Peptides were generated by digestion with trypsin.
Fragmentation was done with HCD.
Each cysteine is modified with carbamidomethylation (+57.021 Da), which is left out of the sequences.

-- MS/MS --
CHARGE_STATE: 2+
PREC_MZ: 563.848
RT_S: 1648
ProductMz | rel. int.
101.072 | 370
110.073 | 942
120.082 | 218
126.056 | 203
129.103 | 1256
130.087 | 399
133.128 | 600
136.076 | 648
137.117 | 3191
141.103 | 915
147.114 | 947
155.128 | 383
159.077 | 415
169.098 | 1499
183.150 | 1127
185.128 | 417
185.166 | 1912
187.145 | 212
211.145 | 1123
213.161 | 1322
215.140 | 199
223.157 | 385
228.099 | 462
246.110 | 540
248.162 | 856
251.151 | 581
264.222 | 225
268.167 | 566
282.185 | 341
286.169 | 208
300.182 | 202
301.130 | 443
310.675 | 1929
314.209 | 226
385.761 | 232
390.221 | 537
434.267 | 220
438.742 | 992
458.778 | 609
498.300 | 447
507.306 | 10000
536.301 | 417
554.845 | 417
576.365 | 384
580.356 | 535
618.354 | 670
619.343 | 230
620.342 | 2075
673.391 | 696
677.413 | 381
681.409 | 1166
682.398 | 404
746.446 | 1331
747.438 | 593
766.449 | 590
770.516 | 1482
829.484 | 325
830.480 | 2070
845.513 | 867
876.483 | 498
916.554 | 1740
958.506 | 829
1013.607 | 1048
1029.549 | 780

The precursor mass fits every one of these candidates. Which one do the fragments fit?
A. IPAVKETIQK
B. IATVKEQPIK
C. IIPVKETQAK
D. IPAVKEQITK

D (IPAVKEQITK). Looking at matched b and y ions, we get 10 for A, 4 for B, 3 for C and 12 for D.

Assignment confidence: very high
Labelled peaks: 101.072 imm Q, 129.103 y1-H2O, 130.087 y1-NH3, 147.114 y1, 183.150 a2, 211.145 b2, 248.162 y2, 268.167 internal-PAV, 282.185 b3, 458.778 y8^2+, 498.300 y9-H2O^2+, 507.306 y9^2+, 554.845 p-H2O^2+, 618.354 y5, 746.446 y6, 766.449 b7, 845.513 y7, 916.554 y8, 1013.607 y9